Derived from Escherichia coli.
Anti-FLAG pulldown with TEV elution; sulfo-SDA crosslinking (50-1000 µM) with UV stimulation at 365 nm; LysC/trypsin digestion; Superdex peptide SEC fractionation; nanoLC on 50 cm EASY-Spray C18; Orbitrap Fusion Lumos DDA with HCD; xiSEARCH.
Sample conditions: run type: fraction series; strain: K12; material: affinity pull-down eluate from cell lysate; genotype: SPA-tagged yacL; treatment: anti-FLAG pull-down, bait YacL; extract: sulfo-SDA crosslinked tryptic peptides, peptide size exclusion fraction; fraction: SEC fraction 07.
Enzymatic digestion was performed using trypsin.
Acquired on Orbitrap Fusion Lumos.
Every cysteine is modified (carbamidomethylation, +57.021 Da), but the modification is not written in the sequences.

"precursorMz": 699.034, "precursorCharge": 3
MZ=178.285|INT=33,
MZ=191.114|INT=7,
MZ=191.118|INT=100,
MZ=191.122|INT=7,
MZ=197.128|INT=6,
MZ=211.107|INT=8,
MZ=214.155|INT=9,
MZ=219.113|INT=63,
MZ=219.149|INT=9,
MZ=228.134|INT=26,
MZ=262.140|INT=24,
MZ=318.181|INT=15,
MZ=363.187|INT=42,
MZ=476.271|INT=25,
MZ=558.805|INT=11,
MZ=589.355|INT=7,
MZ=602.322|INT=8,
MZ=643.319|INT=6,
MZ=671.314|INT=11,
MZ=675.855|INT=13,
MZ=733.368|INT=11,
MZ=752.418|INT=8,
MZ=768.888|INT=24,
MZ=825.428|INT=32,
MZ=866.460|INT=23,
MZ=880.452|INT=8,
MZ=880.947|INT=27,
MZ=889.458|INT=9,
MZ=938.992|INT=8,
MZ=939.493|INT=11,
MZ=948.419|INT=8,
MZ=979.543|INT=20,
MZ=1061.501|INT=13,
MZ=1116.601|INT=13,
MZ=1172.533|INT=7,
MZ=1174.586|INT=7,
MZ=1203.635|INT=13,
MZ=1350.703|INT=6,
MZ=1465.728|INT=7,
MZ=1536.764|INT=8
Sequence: AFVQLADFSHINYIITDK
Confidence in the match: 99%
PTMs: none
Chemical formula: C98H147N23O28
Calculated mass: 2094.0786 Da
Intensity explained: 81%
Bond coverage: 15 of 17
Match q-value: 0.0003
Source protein: Uncharacterized HTH-type transcriptional regulator YdjF (ydjF, P77721)
Protein's organism: Escherichia coli
Precursor neutral mass: 2094.080 Da
Order not fixed by the main ion series: A1-F2, D17-K18
Peak labels:
  191.118 a2
  219.113 b2
  228.134 internal VQ
  262.140 y2
  318.181 b3
  363.187 y3
  476.271 y4
  558.805 y9++
  589.355 y5
  602.322 y10++
  675.855 y11++
  733.368 y12++
  752.418 y6
  768.888 y13++
  825.428 y14++
  866.460 y7
  880.452 y15-H2O++
  880.947 y15-NH3++
  889.458 y15++
  938.992 y16++
  939.493 y16++ isotope
  979.543 y8
  1116.601 y9
  1203.635 y10
  1350.703 y11
  1465.728 y12
  1536.764 y13